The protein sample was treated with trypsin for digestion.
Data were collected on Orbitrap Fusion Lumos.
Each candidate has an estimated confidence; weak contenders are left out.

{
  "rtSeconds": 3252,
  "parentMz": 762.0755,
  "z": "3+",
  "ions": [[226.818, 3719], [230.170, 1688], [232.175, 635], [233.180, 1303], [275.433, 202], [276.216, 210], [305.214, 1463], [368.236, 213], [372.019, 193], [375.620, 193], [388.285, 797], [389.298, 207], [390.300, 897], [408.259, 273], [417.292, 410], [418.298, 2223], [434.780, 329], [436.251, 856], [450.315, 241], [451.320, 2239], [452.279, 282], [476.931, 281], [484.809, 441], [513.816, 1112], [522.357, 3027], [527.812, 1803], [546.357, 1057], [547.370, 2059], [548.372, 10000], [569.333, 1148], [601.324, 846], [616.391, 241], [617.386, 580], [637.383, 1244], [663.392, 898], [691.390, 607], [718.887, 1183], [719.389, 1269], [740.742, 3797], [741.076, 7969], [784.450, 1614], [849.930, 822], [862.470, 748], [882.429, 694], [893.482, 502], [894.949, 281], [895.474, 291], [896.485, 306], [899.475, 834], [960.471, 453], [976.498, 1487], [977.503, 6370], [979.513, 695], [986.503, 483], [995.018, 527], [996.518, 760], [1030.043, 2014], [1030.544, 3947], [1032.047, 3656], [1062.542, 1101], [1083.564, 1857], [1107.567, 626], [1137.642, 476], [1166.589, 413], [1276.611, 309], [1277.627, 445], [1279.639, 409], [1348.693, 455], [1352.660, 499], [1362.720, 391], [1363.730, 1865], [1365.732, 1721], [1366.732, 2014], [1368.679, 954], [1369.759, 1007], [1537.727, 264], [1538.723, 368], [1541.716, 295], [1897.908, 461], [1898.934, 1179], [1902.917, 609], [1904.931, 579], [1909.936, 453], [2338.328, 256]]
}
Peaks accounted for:
mz,ion
305.214,intact tag
408.259,a1
434.780,b2(2+)
436.251,b1
451.320,y1
522.357,y2
527.812,b4(2+)
601.324,b5(2+)
637.383,y3
740.742,parent-CH4SO(3+)
741.076,parent-CH4SO(3+)+i
784.450,y4
899.475,y5
986.503,y6
1083.564,y7
1352.660,y10-CH4SO
Best hit: [TMTpro]-MK[TMTpro]GEM[Oxidation]PSDFDAK[TMTpro] (strong)
Formula: C81[13C]21H165N17[15N]6O30S2; Theoretical neutral mass: 2283.2061 Da; Explained intensity: 28%; Backbone bonds with an ion: 10 of 11; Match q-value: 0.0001